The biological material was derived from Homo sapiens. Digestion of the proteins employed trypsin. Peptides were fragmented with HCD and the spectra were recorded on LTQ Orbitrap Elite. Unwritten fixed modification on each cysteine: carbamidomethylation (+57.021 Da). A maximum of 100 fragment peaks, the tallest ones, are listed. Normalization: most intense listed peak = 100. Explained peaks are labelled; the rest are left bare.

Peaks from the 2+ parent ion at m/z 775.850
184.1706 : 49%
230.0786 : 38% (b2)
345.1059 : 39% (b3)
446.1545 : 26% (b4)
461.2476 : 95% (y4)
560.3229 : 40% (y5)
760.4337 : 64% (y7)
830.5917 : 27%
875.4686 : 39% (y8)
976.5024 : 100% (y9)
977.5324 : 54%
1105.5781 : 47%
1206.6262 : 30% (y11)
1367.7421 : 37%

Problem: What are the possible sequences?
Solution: DNDTETDSLVSAQR
Posterior probability: 99%

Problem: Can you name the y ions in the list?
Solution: y4, y5, y7, y8, y9 and y11.

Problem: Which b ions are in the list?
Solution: b2, b3 and b4.

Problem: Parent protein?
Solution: Segment polarity protein dishevelled homolog DVL-3 (DVL3, Q92997), residues 130 to 143.